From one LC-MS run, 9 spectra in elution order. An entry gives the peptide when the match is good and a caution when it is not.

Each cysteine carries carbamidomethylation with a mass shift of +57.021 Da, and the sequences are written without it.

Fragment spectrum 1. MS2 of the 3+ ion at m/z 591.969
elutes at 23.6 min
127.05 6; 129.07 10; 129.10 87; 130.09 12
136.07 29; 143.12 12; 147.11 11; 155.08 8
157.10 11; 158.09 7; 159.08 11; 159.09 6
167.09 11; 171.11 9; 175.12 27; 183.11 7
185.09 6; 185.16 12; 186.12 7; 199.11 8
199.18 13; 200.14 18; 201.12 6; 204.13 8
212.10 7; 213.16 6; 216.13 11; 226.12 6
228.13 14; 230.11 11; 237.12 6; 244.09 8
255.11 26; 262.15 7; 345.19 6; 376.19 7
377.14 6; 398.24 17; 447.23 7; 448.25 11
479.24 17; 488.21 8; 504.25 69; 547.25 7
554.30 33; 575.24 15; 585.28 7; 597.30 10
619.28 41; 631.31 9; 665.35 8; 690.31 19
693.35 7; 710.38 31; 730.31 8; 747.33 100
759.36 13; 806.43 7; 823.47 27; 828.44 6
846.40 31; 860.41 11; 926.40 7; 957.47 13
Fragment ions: none made
Peptide: unknown

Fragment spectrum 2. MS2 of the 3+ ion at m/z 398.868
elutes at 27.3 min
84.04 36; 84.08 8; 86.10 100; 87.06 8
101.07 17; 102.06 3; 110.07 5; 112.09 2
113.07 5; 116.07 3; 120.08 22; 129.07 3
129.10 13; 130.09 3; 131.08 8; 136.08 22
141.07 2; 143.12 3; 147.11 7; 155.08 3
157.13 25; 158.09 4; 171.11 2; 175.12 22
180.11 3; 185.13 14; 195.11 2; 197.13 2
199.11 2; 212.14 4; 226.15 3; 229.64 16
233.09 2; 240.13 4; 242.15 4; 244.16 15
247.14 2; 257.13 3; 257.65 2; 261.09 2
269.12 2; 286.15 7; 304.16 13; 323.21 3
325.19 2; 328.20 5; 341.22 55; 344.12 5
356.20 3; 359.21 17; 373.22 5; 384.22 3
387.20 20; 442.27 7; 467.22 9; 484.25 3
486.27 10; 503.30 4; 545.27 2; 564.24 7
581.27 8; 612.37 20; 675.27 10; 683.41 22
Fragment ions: none made
Peptide: none found
Several fragments fit a peptide of similar m/z: IAGLTPPK (2+, m/z 398.75): 147.11: y1, 185.13: b2, 242.15: b3, 244.16: y2, 341.22: y3, 442.27: y4, 612.37: y6, 683.41: y7

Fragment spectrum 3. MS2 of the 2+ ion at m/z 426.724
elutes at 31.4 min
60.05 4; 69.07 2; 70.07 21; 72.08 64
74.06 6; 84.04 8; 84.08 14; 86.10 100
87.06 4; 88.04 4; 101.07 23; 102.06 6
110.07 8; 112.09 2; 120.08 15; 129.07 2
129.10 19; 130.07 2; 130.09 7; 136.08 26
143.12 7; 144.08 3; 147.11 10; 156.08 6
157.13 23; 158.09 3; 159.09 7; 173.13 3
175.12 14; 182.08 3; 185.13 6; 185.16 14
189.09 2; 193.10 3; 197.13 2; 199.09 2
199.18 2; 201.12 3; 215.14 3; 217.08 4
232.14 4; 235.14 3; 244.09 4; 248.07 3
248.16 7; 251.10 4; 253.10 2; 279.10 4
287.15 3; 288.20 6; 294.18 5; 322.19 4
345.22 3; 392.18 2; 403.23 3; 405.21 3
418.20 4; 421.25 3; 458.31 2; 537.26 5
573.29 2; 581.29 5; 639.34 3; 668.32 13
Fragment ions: 60.05: Imm-S, 72.08: Imm-V, 86.10: Imm-L/I, 112.09: Imm-R-NH3, 120.08: Imm-F, 157.13: a2, 158.09: y1-NH3, 173.13: internal LS-CO, 175.12: y1, 185.13: b2, 201.12: internal LS, 248.07: internal SC, 322.19: y2, 421.25: y3, 581.29: y4, 668.32: y5
Peptide: ALSCVFR
Confidence in the match: 75%

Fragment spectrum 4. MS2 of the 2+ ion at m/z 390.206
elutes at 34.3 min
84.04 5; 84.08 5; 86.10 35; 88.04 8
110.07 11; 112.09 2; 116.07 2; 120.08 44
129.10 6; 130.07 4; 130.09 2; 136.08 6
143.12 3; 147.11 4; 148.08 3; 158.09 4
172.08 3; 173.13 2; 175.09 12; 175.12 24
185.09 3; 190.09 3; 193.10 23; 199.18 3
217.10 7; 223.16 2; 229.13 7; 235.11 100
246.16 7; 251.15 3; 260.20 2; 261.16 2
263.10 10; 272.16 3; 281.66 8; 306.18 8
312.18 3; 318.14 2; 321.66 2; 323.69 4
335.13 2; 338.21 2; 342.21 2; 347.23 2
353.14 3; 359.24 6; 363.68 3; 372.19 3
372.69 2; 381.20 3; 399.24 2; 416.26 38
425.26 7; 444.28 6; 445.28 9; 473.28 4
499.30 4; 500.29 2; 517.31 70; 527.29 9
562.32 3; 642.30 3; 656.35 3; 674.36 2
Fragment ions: 86.10: Imm-L/I, 88.04: a1, 112.09: Imm-R-NH3, 120.08: Imm-F, 158.09: y1-NH3, 175.12: y1, 229.13: y2-NH3, 235.11: a2, 246.16: y2, 263.10: b2, 272.16: internal TGL, 323.69: y6-H2O^2+, 342.21: y3-NH3, 359.24: y3, 381.20: prec-H2O^2+, 399.24: y4-NH3, 416.26: y4, 499.30: y5-H2O, 500.29: y5-NH3, 517.31: y5
Peptide: DFTGLAR
Confidence in the match: 90%

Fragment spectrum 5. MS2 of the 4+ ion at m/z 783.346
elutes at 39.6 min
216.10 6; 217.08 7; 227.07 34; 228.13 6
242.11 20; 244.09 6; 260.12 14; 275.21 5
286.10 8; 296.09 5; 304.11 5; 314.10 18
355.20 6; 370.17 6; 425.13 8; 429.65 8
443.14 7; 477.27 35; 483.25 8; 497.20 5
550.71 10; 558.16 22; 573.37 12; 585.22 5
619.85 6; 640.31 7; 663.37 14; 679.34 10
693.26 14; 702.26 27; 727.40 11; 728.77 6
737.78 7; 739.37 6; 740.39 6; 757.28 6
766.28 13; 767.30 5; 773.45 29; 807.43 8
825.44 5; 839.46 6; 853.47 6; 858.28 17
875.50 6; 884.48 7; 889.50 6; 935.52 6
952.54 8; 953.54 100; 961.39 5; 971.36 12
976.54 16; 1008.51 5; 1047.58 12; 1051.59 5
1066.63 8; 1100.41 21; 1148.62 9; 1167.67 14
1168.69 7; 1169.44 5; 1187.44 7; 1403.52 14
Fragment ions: none made
Peptide: none found

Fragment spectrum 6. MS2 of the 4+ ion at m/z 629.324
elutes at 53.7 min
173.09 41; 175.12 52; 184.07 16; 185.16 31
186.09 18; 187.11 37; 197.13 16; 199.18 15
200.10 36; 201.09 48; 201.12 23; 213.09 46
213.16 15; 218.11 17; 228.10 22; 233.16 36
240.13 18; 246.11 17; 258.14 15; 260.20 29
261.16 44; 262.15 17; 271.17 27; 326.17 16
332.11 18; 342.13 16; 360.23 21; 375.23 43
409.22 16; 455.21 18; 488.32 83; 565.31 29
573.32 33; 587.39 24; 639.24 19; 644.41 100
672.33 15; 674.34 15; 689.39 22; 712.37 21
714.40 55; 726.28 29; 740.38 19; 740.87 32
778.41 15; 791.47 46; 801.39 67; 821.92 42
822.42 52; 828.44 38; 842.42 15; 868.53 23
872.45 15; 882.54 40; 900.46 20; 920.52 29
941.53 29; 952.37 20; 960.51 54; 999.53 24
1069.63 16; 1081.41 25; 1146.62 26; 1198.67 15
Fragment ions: none made
Peptide: not identified

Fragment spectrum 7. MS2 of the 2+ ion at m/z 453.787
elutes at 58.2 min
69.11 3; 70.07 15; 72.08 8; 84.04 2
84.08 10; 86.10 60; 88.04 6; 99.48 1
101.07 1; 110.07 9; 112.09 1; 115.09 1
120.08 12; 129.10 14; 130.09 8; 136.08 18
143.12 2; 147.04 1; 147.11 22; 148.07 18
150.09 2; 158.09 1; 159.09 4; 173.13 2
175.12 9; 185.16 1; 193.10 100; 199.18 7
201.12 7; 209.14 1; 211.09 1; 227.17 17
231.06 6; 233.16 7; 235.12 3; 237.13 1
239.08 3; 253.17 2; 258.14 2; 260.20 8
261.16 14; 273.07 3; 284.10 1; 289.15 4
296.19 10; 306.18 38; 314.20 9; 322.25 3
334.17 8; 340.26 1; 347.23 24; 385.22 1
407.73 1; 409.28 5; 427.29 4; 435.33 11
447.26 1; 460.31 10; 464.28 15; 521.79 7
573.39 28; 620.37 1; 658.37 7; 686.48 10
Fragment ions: 72.08: Imm-V, 84.08: Imm-K-NH3, 86.10: Imm-L/I, 120.08: Imm-F, 129.10: y1-H2O, 130.09: y1-NH3, 147.11: y1, 260.20: y2, 296.19: internal LVT-H2O, 306.18: a3, 314.20: internal LVT, 334.17: b3, 427.29: internal LVTL, 447.26: b4, 460.31: y4, 573.39: y5
Peptide: VSFLVTLK
Confidence in the match: 35%

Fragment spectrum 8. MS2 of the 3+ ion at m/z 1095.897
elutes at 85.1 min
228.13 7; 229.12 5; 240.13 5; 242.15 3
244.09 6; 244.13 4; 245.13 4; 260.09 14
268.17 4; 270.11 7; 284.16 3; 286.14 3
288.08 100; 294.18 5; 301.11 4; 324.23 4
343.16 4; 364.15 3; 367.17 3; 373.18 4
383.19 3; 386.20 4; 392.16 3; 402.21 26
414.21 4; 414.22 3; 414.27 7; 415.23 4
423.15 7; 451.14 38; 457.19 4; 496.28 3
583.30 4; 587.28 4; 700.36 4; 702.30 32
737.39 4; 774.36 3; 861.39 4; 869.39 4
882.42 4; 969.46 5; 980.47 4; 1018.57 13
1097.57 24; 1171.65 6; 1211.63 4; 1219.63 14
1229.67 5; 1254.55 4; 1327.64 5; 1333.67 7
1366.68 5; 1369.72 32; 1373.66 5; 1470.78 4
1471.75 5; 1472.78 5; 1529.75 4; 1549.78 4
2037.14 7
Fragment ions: none made
Peptide: none found

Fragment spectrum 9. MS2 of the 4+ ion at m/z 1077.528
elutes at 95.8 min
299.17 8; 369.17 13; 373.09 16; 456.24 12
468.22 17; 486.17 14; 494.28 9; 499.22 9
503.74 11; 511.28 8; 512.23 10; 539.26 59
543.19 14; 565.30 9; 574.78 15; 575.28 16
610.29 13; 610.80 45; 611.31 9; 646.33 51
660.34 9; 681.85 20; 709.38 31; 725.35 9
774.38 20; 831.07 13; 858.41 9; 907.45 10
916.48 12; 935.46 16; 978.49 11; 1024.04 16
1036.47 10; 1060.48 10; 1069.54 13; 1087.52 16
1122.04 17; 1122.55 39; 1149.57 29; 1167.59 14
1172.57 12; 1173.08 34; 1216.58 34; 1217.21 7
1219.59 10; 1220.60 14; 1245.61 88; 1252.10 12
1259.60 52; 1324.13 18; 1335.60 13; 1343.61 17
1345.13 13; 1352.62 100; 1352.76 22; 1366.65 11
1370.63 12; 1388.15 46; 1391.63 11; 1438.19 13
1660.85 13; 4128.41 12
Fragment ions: none made
Peptide: none found

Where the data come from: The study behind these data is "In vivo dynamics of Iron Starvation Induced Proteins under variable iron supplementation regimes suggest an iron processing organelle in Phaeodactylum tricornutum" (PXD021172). Material from Phaeodactylum tricornutum was analysed. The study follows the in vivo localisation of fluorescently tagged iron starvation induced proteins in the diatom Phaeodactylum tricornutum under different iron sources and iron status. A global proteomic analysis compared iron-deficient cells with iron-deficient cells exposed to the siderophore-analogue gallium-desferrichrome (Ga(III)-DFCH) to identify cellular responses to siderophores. Experimental condition: material: cells. The sample was digested using trypsin. Instrument of acquisition: Q Exactive Plus.